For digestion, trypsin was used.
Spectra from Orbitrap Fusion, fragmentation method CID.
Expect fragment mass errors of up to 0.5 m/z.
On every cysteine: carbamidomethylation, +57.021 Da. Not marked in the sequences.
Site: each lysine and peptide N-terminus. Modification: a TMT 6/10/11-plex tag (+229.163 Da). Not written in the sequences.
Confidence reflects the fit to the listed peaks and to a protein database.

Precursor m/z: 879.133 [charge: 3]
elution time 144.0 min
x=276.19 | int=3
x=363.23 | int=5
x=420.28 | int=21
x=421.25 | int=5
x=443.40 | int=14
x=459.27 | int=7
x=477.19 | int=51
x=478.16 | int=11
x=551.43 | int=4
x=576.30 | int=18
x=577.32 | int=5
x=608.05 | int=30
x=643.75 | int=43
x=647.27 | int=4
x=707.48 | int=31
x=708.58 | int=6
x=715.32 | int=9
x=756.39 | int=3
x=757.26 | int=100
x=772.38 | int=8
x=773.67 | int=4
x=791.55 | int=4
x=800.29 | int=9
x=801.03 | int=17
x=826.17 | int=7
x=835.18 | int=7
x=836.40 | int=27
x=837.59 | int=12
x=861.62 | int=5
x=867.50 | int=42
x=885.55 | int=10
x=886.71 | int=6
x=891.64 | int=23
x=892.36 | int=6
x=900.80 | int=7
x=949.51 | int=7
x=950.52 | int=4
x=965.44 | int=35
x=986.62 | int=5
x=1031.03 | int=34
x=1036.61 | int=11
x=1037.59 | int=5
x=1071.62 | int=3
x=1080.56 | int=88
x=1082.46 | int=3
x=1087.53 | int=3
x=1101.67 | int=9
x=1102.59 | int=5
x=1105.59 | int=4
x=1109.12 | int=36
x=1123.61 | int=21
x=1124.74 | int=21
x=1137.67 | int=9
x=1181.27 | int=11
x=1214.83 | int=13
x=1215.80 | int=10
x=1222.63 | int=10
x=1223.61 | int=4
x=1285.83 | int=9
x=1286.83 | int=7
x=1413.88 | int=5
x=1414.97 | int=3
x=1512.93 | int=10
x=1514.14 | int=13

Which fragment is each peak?
- y2 +TR, 276.19
- y3 +S, 363.23
- y4 +G, 420.28
- y5 +G, 477.19
- y6 +V, 576.30
- y8 +EM, 836.40
- y9 +L, 949.51
- y10 +S, 1036.61
- y11 +S, 1123.61
- y12 +V, 1222.63
- b5, 715.32
- b6 +G, 772.38
- b7 +I, 885.55
- b7 2+, 443.40
- b8 +T, 986.62
- b9 +D, 1101.67
- b10 +I, 1214.83
- b10 2+, 608.05
- b11 +A, 1285.83
- b12 +Q, 1413.88
- b13 +V, 1512.93
- b13 2+, 757.26
- b14 2+ +S, 800.29
- b16 2+ +SL, 900.80
- b17 2+ +E, 965.44
- b18 2+ +M, 1031.03
- b19 2+ +V, 1080.56
- y5-H2O, 459.27
- y11-H2O, 1105.59
- b14-H2O 2+, 791.55
- b15-H2O 2+, 835.18
- b16-H2O 2+, 891.64
- y7 or b12 2+, 707.48
- y4 M+1, 421.25
- y5 M+1, 478.16
- y6 M+1, 577.32
- y8 M+1, 837.59
- b7 M+1, 886.71
- y9 M+1, 950.52
- y10 M+1, 1037.59
- b9 M+1, 1102.59
- b10 M+1, 1215.80
- y12 M+1, 1223.61
- b11 M+1, 1286.83
- b12 M+1, 1414.97

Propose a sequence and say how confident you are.
ALTEAGITDIAQVSSLEMVGGSTR (0.99)

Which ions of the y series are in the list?
y2, y3, y4, y5, y6, y8, y9, y10, y11 and y12.

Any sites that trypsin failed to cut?
It has none.